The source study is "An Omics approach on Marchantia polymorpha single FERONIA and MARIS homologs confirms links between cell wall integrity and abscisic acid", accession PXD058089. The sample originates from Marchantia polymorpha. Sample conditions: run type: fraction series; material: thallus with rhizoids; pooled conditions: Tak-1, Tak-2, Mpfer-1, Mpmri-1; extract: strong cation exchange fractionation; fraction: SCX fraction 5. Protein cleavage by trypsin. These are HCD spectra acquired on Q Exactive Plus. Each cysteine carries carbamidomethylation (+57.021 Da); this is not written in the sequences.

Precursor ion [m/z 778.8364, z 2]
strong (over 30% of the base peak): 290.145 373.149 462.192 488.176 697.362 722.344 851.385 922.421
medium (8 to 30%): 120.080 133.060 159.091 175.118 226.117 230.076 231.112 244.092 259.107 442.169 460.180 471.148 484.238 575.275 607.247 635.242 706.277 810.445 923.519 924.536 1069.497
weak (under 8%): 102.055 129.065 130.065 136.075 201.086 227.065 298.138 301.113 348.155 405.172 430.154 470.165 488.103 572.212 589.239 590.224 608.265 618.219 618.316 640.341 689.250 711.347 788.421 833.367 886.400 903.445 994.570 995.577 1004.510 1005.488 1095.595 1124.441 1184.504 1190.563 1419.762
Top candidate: (pyro)-QFNDFAEFLGDDR (high, 99%)
Mods: cyclisation to pyroglutamate on the N-terminus
Formula: C70H93N17O24
Calculated mass: 1555.6579 Da
Residues the ladder does not order: Q1-F2
Peaks accounted for:
y1	175.118
y2	290.145
y3	405.172
y4	462.192
y5	575.275
y6	722.344
y7	851.385
y8	922.421
y9	1069.497
b2	259.107
b3	373.149
b4	488.176
b5	635.242
b6	706.277
b4-H2O	470.165
b4-NH3	471.148
b5-NH3	618.219
b6-NH3	689.250
a2	231.112
a4	460.180
a5	607.247
int. AE	201.086
int. ND	230.076
int. FAE	348.155
imm(E)	102.055
imm(F)	120.080